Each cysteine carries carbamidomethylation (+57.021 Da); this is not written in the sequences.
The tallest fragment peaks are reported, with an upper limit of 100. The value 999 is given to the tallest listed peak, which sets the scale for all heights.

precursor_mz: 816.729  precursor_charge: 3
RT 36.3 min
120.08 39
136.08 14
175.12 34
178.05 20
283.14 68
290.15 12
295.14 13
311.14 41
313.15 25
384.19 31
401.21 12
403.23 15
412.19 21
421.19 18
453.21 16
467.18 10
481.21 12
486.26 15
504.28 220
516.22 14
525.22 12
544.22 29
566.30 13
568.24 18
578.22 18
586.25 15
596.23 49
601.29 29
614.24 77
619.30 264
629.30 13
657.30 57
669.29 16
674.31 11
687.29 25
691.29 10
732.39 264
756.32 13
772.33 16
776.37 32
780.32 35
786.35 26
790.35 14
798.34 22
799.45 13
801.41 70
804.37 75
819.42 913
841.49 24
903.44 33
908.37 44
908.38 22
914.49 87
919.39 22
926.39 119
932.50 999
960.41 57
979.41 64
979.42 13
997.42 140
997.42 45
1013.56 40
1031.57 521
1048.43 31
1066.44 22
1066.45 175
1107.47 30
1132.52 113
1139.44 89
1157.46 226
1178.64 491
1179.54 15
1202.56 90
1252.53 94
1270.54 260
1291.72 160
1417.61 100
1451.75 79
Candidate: FYTSDPSQACLFVLSLDTLDR (high, 99%)
PTMs: only the fixed ones
Chemical formula: C109H166N26O36S
Intensity explained: 82%
Cleavages seen: 17 of 20
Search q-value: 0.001
Order not fixed by the main ion series: F1-Y2, S4-D5, P6-S7
Fragment annotation:
y8 932.50
y7 819.42
y9 1031.57
y10 1178.64
y5 619.30
y6 732.39
b11 1270.54
b10 1157.46
y4 504.28
y11 1291.72
b8 926.39
b12 1417.61
b11-H2O 1252.53
b10-H2O 1139.44
y8-H2O 914.49
y12 1451.75
b5 614.24
y7-H2O 801.41
a2 283.14
int PSQACL 657.30
b5-H2O 596.23
b9 997.42
b2 311.14
y9-H2O 1013.56
immonium F 120.08
b7-H2O 780.32
y1 175.12
int PSQA 384.19
int PSQAC 544.22
y5-H2O 601.29
int PSQ 313.15
b8-H2O 908.38
b7 798.34
b3 412.19
int CLF 421.19
y4-H2O 486.26
y3 403.23
immonium Y 136.08
int PSQ-H2O 295.14
b9-H2O 979.42
b4-H2O 481.21
y2 290.15
y7-H2O^2 401.21
int YTSD 467.18

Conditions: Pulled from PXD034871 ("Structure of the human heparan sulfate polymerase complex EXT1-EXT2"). The sample comes from Homo sapiens. Recorded for this sample: strain: FreeStyle 293-F; material: purified recombinant protein complex (EXT1-EXT2); genotype: co-expression of N-terminally truncated EXT1 and EXT2 (His-tagged, secreted); extract: in-gel trypsin digest. Digest: trypsin. Mass spectrometer used: Q Exactive.